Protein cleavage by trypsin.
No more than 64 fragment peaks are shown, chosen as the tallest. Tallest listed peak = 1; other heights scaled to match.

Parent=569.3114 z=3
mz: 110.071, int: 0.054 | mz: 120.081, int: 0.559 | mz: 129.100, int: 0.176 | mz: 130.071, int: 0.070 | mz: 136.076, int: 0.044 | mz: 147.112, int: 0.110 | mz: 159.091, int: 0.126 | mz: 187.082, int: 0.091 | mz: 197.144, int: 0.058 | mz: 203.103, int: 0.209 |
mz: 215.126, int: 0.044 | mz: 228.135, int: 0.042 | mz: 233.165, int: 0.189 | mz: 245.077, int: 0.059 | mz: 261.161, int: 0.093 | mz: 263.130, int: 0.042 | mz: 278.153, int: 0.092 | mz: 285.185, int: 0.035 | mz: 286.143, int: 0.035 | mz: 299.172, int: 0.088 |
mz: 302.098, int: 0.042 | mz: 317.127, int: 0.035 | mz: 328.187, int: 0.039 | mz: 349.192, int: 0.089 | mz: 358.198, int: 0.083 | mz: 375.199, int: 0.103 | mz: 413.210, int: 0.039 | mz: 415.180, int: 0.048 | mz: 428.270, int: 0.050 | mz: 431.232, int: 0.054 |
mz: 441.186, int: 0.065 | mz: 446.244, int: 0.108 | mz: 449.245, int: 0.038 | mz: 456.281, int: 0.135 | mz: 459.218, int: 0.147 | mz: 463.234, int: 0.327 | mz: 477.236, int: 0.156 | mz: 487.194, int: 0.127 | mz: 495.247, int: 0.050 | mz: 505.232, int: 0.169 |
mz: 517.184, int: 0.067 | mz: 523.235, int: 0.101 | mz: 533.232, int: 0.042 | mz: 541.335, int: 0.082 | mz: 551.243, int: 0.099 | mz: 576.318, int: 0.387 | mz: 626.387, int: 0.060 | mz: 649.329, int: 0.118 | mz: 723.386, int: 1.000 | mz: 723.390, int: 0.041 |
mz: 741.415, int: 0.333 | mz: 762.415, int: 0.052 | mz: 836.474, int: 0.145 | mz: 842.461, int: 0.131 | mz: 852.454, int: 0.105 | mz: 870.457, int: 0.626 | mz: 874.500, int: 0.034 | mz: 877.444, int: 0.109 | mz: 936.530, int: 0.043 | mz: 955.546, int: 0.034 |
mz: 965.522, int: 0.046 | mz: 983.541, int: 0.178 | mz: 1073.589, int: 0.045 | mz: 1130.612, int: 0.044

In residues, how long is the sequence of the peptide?
Peptide length = 15 residues.

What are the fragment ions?
y1 +K 147.112
y2 +M 278.153
y3 +A 349.192
y4 +N 463.234
y5 +I 576.318
y6 +F 723.386
y7 +I 836.474
y8 +E 965.522
b4 456.281
b5(2+) +L 285.185
b6 +G 626.387
b7 +D 741.415
b8 +E 870.457
b9 +I 983.541
b10 +F 1130.612
b8-H2O 852.454
a8 842.461
a9 955.546
internal IN 228.135
internal IF-CO 233.165
internal DE 245.077
internal IF 261.161
internal LGD 286.143
internal INA 299.172
internal GDE 302.098
internal NAM 317.127
internal LDV 328.187
internal LGDE 415.180
internal DEIF 505.232
immonium F 120.081

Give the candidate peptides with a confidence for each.
KLDVLGDEIFINAMK
Probability: 0.99
Other possibilities: none in contention

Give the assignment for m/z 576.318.
You are looking at y5 at m/z 576.318, which corresponds to the last 5 residues (INAMK), charge 1+.